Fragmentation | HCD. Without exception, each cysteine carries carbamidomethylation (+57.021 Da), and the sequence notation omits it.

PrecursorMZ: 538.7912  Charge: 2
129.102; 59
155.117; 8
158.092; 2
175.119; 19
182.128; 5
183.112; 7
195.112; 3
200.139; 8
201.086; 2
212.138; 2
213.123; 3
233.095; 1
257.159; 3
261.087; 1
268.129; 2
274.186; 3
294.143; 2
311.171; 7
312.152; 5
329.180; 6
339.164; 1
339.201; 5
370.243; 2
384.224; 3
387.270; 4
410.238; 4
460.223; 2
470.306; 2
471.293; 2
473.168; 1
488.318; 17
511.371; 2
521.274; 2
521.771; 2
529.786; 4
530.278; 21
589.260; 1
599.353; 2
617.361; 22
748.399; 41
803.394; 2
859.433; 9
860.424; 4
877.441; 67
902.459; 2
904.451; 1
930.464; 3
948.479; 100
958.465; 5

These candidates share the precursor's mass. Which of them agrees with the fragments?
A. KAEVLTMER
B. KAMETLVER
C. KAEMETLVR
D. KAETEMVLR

Selected: C, KAEMETLVR.

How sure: firm, 99%
Peak identities:
y8	948.479
y7	877.441
y6	748.399
y5	617.361
precursor-NH3++	530.278
y1	175.119
y4	488.318
y7-H2O	859.433
b2	200.139
b2-NH3	183.112
b3-H2O	311.171
b3	329.180
b2-H2O	182.128
b3-NH3	312.152
y3	387.270
precursor-H2O++	529.786
y7-NH3	860.424
y2-NH3	257.159
y2	274.186
y8-H2O	930.464
y5-H2O	599.353
int. AE	201.086
y1-NH3	158.092
b7	803.394
b8	902.459
y3-NH3	370.243
b4	460.223
y4-NH3	471.293
y4-H2O	470.306
b5	589.260
int. EM-CO	233.095
int. EM	261.087